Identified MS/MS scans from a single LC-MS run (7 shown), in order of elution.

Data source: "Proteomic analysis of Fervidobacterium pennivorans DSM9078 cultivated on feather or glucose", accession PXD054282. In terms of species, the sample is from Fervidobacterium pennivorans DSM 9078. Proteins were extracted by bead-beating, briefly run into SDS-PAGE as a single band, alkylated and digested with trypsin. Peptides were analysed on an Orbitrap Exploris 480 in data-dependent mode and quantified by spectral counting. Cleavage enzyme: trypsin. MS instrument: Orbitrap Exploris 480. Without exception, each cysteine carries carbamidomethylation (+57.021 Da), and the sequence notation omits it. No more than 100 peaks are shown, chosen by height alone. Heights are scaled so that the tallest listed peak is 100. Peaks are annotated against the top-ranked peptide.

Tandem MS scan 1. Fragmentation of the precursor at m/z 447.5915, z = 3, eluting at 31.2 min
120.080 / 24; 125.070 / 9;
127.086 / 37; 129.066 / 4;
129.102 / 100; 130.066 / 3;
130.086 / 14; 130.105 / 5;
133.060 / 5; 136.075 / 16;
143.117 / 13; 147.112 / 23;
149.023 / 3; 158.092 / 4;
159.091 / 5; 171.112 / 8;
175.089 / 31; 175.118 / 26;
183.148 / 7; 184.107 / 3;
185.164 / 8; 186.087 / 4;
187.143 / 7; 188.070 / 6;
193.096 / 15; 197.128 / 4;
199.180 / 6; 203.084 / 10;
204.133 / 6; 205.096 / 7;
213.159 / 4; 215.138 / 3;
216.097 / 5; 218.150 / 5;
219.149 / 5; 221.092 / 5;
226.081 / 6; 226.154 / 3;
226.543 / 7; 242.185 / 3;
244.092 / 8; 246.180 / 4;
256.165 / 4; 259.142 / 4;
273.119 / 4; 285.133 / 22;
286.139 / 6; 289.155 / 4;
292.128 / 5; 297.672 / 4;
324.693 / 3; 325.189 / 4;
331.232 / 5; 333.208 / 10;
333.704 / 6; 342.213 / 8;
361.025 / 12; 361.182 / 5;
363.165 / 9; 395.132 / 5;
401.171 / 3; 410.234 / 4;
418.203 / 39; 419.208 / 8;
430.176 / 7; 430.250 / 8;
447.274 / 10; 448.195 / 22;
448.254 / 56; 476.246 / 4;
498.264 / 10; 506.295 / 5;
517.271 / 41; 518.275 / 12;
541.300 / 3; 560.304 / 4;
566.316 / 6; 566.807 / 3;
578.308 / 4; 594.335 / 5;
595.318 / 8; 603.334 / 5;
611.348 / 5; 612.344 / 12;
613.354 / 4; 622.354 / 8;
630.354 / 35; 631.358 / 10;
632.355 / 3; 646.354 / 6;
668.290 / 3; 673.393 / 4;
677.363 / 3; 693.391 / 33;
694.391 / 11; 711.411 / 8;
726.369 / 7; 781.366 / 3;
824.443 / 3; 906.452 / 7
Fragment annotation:
| m/z | ion |
|---|---|
| 175.118 | y1 |
| 361.182 | y3 |
| 418.203 | y4 |
| 517.271 | y5 |
| 259.142 | y5(2+) |
| 630.354 | y6 |
| 186.087 | b2 |
| 612.344 | b6 |
| 711.411 | b7 |
| 273.119 | y2-NH3 |
| 410.234 | b4-NH3 |
| 594.335 | b6-H2O |
| 595.318 | b6-NH3 |
| 297.672 | b6-H2O(2+) |
| 158.092 | a2 |
| 244.092 | internal GAD |
| 419.208 | y4 13C |
| 518.275 | y5 13C |
| 631.358 | y6 13C |
Candidate peptides: {"QGKINAVIVGADR": "near certain"}

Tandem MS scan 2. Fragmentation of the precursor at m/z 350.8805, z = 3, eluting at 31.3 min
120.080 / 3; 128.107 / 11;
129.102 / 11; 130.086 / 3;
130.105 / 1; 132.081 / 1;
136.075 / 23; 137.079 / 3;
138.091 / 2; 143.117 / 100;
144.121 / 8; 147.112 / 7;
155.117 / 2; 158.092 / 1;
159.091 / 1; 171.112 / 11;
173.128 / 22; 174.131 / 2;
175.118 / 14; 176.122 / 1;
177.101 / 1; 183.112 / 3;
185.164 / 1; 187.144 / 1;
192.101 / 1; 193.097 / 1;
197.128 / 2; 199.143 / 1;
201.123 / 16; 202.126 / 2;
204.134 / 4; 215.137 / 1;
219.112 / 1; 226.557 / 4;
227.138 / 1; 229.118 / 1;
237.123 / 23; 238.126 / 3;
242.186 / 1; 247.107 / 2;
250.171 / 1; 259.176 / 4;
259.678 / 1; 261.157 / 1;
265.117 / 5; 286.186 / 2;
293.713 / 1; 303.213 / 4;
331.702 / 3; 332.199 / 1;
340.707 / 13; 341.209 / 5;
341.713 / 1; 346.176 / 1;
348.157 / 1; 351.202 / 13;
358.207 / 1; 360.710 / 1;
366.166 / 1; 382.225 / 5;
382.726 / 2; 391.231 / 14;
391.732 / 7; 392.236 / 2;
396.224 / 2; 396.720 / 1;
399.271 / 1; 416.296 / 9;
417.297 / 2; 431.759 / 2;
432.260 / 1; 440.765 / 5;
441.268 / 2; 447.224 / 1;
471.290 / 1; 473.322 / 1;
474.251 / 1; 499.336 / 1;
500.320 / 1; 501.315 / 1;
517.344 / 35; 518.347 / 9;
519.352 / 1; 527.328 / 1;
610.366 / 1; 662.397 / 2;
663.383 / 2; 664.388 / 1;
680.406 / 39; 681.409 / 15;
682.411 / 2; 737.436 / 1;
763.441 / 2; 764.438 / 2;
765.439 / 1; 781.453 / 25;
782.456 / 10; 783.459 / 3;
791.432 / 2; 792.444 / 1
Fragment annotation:
| m/z | ion |
|---|---|
| 175.118 | y1 |
| 303.213 | y2 |
| 416.296 | y3 |
| 517.344 | y4 |
| 259.176 | y4(2+) |
| 680.406 | y5 |
| 340.707 | y5(2+) |
| 781.453 | y6 |
| 391.231 | y6(2+) |
| 261.157 | y6(3+) |
| 440.765 | y7(2+) |
| 171.112 | b2 |
| 158.092 | y1-NH3 |
| 286.186 | y2-NH3 |
| 399.271 | y3-NH3 |
| 499.336 | y4-H2O |
| 500.320 | y4-NH3 |
| 250.171 | y4-H2O(2+) |
| 662.397 | y5-H2O |
| 663.383 | y5-NH3 |
| 331.702 | y5-H2O(2+) |
| 763.441 | y6-H2O |
| 382.225 | y6-H2O(2+) |
| 431.759 | y7-H2O(2+) |
| 143.117 | a2 |
| 242.186 | a3 |
| 173.128 | internal VT-CO |
| 183.112 | internal VT-H2O |
| 187.144 | internal TI-CO |
| 197.128 | internal TI-H2O |
| 201.123 | internal VT |
| 215.137 | internal TI |
| 237.123 | internal TY-CO |
| 247.107 | internal TY-H2O |
| 265.117 | internal TY |
| 348.157 | internal TYT-H2O |
| 366.166 | internal TYT |
| 136.075 | imm Y |
| 137.079 | imm Y 13C |
| 144.121 | a2 13C |
| 174.131 | internal VT-CO 13C |
| 176.122 | y1 13C |
| 202.126 | internal VT 13C |
| 238.126 | internal TY-CO 13C |
| 259.678 | y4(2+) 13C |
| 341.209 | y5(2+) 13C |
| 341.713 | y5(2+) 13C2 |
| 382.726 | y6-H2O(2+) 13C |
| 391.732 | y6(2+) 13C |
| 392.236 | y6(2+) 13C2 |
| 417.297 | y3 13C |
| 432.260 | y7-H2O(2+) 13C |
| 441.268 | y7(2+) 13C |
| 518.347 | y4 13C |
| 519.352 | y4 13C2 |
| 664.388 | y5-NH3 13C |
| 681.409 | y5 13C |
| 682.411 | y5 13C2 |
| 764.438 | y6-H2O 13C |
| 765.439 | y6-H2O 13C2 |
| 782.456 | y6 13C |
| 783.459 | y6 13C2 |
Candidate peptides: {"GIVTYTIKR": "near certain"}

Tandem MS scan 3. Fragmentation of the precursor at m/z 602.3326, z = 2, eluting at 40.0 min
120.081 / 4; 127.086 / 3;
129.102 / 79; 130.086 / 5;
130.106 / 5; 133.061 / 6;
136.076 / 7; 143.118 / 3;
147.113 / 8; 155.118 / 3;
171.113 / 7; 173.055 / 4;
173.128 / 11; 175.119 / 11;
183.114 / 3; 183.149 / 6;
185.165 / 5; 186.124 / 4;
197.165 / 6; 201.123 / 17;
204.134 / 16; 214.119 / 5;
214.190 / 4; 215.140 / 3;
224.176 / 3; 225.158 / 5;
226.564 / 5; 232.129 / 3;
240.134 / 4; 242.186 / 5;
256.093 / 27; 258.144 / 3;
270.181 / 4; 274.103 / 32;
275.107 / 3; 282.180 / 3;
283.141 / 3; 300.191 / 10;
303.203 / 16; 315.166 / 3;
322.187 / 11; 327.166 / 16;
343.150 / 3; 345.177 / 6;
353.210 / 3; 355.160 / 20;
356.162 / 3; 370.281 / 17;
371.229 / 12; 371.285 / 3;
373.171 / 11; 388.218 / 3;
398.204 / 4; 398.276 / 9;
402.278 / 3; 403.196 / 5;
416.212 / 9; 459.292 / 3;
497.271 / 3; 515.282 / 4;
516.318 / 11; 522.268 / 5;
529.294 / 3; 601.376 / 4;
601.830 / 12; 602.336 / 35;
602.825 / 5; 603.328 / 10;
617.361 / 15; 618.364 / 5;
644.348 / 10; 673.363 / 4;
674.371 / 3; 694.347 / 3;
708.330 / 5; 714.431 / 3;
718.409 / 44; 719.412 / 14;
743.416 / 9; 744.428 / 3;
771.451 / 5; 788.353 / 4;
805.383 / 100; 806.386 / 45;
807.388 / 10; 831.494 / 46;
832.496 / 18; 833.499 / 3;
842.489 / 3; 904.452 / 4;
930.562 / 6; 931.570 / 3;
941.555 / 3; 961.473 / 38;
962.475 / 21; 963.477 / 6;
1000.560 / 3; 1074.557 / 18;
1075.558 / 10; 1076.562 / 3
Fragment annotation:
| m/z | ion |
|---|---|
| 147.113 | y1 |
| 204.134 | y2 |
| 303.203 | y3 |
| 459.292 | y5 |
| 516.318 | y6 |
| 617.361 | y7 |
| 718.409 | y8 |
| 831.494 | y9 |
| 930.562 | y10 |
| 173.055 | b2 |
| 274.103 | b3 |
| 373.171 | b4 |
| 129.102 | y1-H2O |
| 130.086 | y1-NH3 |
| 186.124 | y2-H2O |
| 256.093 | b3-H2O |
| 355.160 | b4-H2O |
| 345.177 | a4 |
| 602.336 | prec(2+) |
| 214.119 | internal GGV |
| 315.166 | internal TGGV |
| 130.106 | y1-H2O 13C |
| 275.107 | b3 13C |
| 356.162 | b4-H2O 13C |
| 618.364 | y7 13C |
| 719.412 | y8 13C |
| 832.496 | y9 13C |
| 833.499 | y9 13C2 |
| 931.570 | y10 13C |
Candidate peptides: {"GDTVITTGGVVGK": "near certain"}

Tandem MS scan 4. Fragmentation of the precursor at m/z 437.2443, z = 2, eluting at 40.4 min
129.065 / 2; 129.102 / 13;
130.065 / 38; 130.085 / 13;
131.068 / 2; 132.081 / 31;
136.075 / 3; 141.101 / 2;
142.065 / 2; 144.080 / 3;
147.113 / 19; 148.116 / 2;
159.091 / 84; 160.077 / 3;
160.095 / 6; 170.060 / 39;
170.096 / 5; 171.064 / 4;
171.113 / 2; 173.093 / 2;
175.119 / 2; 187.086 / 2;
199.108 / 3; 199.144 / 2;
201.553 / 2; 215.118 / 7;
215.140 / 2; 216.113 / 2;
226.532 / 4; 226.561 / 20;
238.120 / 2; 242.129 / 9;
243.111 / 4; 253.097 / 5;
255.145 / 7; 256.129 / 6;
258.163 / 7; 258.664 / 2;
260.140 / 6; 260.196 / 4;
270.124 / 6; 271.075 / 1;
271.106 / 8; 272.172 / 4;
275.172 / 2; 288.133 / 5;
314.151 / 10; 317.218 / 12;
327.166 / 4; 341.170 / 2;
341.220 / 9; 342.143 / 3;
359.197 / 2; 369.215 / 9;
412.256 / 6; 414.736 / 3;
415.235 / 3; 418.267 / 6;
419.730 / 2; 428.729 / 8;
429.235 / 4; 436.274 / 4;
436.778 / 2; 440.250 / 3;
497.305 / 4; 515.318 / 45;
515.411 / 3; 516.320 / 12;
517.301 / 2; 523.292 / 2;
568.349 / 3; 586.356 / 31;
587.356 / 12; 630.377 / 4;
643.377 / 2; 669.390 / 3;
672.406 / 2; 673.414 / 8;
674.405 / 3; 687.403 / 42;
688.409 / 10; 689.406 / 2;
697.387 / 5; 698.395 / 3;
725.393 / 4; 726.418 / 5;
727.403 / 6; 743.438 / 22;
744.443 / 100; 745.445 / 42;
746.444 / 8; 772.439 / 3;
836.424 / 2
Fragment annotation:
| m/z | ion |
|---|---|
| 147.113 | y1 |
| 260.196 | y2 |
| 317.218 | y3 |
| 418.267 | y4 |
| 515.318 | y5 |
| 258.163 | y5(2+) |
| 586.356 | y6 |
| 687.403 | y7 |
| 288.133 | b2 |
| 129.102 | y1-H2O |
| 130.085 | y1-NH3 |
| 497.305 | y5-H2O |
| 568.349 | y6-H2O |
| 669.390 | y7-H2O |
| 270.124 | b2-H2O |
| 260.140 | a2 |
| 428.729 | prec-NH3(2+) |
| 238.120 | internal PTG-H2O |
| 256.129 | internal PTG |
| 327.166 | internal APTG |
| 369.215 | internal PTGI |
| 159.091 | imm W |
| 148.116 | y1 13C |
| 160.095 | imm W 13C |
| 258.664 | y5(2+) 13C |
| 516.320 | y5 13C |
| 587.356 | y6 13C |
| 688.409 | y7 13C |
| 689.406 | y7 13C2 |
Candidate peptides: {"WTAPTGIK": "near certain"}

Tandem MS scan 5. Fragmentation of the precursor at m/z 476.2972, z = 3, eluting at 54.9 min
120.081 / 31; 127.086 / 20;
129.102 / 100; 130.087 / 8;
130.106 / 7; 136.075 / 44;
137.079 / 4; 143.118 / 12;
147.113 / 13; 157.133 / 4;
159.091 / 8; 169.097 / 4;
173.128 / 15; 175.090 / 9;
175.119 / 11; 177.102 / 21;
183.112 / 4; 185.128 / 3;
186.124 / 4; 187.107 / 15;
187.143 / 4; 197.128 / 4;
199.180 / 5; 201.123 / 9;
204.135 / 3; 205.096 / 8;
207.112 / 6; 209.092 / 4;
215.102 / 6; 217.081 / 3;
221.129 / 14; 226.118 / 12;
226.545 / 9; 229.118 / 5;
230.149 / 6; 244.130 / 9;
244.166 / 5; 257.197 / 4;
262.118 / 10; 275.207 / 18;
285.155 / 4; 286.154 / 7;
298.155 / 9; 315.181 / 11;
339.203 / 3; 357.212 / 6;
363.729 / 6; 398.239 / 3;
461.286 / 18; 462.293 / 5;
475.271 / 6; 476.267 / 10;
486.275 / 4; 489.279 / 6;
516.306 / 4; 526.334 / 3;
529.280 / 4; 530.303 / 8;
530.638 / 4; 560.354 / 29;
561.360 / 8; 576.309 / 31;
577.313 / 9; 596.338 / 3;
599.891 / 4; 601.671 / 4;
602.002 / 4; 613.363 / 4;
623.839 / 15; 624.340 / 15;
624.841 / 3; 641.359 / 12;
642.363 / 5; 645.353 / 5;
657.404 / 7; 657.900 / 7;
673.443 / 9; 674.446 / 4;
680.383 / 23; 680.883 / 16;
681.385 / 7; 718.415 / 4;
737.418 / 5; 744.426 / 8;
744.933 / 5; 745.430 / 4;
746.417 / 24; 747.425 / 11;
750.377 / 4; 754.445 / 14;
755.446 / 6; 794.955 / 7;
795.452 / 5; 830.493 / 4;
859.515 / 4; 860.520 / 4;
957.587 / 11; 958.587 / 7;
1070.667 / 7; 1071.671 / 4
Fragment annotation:
| m/z | ion |
|---|---|
| 147.113 | y1 |
| 275.207 | y2 |
| 461.286 | y3 |
| 560.354 | y4 |
| 673.443 | y5 |
| 957.587 | y8 |
| 1070.667 | y9 |
| 599.891 | y10(2+) |
| 657.404 | y11(2+) |
| 229.118 | b2 |
| 357.212 | b3 |
| 641.359 | b6 |
| 754.445 | b7 |
| 129.102 | y1-H2O |
| 130.087 | y1-NH3 |
| 257.197 | y2-H2O |
| 339.203 | b3-H2O |
| 737.418 | b7-NH3 |
| 201.123 | a2 |
| 613.363 | a6 |
| 285.155 | internal IGN |
| 398.239 | internal IGNL |
| 159.091 | imm W |
| 130.106 | y1-H2O 13C |
| 462.293 | y3 13C |
| 561.360 | y4 13C |
| 642.363 | b6 13C |
| 657.900 | y11(2+) 13C |
| 674.446 | y5 13C |
| 755.446 | b7 13C |
| 958.587 | y8 13C |
| 1071.671 | y9 13C |
Candidate peptides: {"IDKIGNLIVWKK": "near certain"}

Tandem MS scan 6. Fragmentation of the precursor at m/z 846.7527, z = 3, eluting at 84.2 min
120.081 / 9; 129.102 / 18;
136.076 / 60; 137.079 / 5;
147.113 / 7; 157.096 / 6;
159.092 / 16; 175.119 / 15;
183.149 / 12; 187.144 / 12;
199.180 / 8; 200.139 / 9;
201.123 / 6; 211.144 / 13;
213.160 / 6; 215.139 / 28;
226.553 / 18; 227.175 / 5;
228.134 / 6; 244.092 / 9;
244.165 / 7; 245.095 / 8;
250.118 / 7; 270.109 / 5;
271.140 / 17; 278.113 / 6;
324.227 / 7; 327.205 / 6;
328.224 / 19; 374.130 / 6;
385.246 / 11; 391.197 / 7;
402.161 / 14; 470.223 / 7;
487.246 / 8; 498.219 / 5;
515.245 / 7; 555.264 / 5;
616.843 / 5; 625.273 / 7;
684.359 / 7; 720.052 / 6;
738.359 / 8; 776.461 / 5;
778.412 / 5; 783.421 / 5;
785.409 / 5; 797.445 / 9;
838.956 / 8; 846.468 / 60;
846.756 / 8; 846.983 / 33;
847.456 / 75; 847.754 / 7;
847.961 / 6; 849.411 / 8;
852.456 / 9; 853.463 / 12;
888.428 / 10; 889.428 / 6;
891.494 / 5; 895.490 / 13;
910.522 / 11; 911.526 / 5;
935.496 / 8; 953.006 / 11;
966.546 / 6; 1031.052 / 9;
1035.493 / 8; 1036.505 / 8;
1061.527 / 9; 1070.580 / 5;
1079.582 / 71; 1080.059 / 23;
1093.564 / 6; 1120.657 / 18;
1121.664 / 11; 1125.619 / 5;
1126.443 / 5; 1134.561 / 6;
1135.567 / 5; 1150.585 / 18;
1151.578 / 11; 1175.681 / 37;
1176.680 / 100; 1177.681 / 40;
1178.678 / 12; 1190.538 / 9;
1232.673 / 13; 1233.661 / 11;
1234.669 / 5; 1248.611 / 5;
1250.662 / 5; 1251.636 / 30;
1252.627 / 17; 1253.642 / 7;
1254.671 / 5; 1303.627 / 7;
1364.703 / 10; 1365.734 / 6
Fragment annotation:
| m/z | ion |
|---|---|
| 147.113 | y1 |
| 684.359 | y6 |
| 797.445 | y7 |
| 910.522 | y8 |
| 1120.657 | y10 |
| 625.273 | b5 |
| 738.359 | b6 |
| 129.102 | y1-H2O |
| 1232.673 | y11-NH3 |
| 616.843 | y11-NH3(2+) |
| 136.076 | imm Y |
| 137.079 | imm Y 13C |
| 911.526 | y8 13C |
| 1121.664 | y10 13C |
Candidate peptides: {"NMLHEICNNYEPIIISYTVSK": "very likely"}

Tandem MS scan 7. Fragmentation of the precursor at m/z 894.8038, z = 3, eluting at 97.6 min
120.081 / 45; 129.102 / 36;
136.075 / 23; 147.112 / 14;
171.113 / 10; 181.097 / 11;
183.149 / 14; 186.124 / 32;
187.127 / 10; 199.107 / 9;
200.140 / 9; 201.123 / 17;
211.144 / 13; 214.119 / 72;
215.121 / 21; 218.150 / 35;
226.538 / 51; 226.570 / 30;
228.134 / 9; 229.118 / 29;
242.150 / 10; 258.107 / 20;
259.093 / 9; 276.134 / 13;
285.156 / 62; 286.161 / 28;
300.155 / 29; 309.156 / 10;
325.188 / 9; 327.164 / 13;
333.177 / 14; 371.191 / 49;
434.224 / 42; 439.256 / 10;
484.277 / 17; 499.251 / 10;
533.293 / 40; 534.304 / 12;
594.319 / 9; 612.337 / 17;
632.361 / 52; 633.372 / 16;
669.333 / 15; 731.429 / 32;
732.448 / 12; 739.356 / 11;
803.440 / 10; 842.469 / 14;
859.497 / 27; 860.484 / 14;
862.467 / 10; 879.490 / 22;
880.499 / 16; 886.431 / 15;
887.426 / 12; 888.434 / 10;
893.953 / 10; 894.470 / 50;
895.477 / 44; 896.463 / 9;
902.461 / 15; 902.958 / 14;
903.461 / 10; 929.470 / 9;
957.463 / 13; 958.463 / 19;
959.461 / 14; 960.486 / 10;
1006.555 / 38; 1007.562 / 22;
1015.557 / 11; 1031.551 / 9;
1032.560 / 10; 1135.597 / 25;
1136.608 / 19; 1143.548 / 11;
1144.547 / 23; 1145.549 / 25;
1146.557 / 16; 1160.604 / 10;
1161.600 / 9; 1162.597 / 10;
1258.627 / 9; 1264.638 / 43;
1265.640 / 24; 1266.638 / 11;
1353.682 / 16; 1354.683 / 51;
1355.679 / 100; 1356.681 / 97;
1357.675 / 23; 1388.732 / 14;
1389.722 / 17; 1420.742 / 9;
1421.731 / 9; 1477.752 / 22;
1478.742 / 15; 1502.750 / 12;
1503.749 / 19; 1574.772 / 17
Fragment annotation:
| m/z | ion |
|---|---|
| 147.112 | y1 |
| 218.150 | y2 |
| 333.177 | y3 |
| 434.224 | y4 |
| 533.293 | y5 |
| 632.361 | y6 |
| 731.429 | y7 |
| 1006.555 | y9 |
| 1135.597 | y10 |
| 1264.638 | y11 |
| 1420.742 | y13 |
| 1477.752 | y14 |
| 902.461 | y17(2+) |
| 229.118 | b2 |
| 300.155 | b3 |
| 371.191 | b4 |
| 484.277 | b5 |
| 612.337 | b6 |
| 879.490 | b9 |
| 129.102 | y1-H2O |
| 200.140 | y2-H2O |
| 842.469 | y8-NH3 |
| 594.319 | b6-H2O |
| 862.467 | b9-NH3 |
| 201.123 | a2 |
| 214.119 | internal GGV |
| 258.107 | internal DAA |
| 309.156 | internal PTQ-H2O |
| 327.164 | internal PTQ |
| 120.081 | imm F |
| 215.121 | internal GGV 13C |
| 880.499 | b9 13C |
| 902.958 | y17(2+) 13C |
| 903.461 | y17(2+) 13C2 |
| 1007.562 | y9 13C |
| 1136.608 | y10 13C |
| 1265.640 | y11 13C |
| 1266.638 | y11 13C2 |
Candidate peptides: {"LDAALQGPLPTQGGVEEFQVVVTDAK": "near certain"}